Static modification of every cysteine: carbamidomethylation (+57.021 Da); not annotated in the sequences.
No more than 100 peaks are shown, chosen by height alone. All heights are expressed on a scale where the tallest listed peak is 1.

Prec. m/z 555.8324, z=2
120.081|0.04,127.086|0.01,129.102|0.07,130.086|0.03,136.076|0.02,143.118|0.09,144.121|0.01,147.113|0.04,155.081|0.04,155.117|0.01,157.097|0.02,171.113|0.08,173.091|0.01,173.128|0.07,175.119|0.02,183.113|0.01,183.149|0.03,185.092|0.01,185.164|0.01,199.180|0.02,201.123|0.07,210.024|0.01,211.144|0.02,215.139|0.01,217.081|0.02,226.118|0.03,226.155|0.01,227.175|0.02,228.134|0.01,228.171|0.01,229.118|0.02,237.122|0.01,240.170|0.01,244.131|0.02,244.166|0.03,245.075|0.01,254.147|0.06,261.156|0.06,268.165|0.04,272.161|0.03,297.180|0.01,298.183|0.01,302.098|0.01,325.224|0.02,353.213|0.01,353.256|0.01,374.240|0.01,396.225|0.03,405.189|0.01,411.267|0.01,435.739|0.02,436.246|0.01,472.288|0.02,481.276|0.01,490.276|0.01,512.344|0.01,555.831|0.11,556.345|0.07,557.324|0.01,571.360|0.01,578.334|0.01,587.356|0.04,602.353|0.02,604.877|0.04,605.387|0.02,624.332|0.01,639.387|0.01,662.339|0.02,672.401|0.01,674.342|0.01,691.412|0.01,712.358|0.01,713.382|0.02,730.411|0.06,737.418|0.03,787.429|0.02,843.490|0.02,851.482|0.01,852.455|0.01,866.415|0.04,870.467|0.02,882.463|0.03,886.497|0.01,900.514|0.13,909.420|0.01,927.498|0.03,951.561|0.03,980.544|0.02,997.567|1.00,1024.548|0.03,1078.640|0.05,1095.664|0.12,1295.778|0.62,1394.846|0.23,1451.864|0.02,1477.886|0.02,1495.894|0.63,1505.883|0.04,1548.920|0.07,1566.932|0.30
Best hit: IPGIQS(fo)LINK
Conf.: 90%
Chemical formula: C50H87N13O15
Intensity explained: 33%
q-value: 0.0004
Matched peaks:
m/z 129.102: y1-H2O
m/z 130.086: y1-NH3
m/z 147.113: y1
m/z 183.149: a2
m/z 211.144: b2
m/z 240.170: a3
m/z 244.131: y2-NH3
m/z 261.156: y2
m/z 268.165: b3
m/z 374.240: y3
m/z 396.225: internal-PGIQ
m/z 490.276: y9-H2O 2+
m/z 555.831: precursor 2+
m/z 602.353: y5
m/z 624.332: b6
m/z 713.382: y6-NH3
m/z 730.411: y6
m/z 737.418: b7
m/z 843.490: y7
m/z 900.514: y8
m/z 980.544: y9-NH3
m/z 997.567: y9

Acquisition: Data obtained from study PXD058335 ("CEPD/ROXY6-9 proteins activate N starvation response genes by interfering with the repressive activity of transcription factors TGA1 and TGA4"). Sample species: Arabidopsis thaliana. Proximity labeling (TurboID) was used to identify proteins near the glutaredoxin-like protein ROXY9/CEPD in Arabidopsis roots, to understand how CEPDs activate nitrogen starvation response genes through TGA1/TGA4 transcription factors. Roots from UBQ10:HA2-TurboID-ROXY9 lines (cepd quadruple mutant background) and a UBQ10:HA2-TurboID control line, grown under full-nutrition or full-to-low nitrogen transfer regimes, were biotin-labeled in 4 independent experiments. The sample: strain: Col-0; material: root; treatment: biotin 150 µM, 1 h; extract: streptavidin pull-down of biotinylated proteins. Protease used: trypsin. Tandem mass spectra were obtained on Q Exactive HF. These are deconvoluted peaks, so an ion of higher charge, the precursor included, can appear at its 1+ m/z.